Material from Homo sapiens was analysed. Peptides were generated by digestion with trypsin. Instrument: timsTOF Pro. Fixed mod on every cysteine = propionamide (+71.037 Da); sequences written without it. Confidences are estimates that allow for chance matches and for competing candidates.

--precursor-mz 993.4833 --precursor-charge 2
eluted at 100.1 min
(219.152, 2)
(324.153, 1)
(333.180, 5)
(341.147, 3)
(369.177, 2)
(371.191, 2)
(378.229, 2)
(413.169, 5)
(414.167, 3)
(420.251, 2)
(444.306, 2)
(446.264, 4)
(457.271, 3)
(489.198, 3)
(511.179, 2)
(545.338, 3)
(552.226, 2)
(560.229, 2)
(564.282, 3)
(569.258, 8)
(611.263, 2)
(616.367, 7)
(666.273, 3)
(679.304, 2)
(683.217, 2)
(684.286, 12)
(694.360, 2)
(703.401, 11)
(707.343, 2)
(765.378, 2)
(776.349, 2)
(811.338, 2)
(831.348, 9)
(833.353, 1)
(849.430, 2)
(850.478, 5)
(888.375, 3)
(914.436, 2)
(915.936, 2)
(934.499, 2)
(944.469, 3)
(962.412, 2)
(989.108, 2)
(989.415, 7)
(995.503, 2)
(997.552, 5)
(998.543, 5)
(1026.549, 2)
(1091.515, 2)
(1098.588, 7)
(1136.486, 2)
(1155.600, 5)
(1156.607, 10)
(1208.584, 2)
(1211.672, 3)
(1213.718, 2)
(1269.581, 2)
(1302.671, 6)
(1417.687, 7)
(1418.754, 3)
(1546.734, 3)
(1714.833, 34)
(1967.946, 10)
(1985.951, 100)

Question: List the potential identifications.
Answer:
  VGDPAEDFGTFFSAVIDAK: high

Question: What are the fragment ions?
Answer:
y3: 333.180
y4: 446.264
y5: 545.338
y6: 616.367
y7: 703.401
y8: 850.478
y9: 997.552
y10: 1098.588
y11: 1155.600
y12: 1302.671
y13: 1417.687
y14: 1546.734
y16: 1714.833
b4: 369.177
b6: 569.258
b7: 684.286
b8: 831.348
b9: 888.375
b10: 989.415
b11: 1136.486
b7-H2O: 666.273
precursor: 1985.951
int(GDPA): 341.147
int(DPAE): 413.169

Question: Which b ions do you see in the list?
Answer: b4, b6, b7, b8, b9, b10 and b11.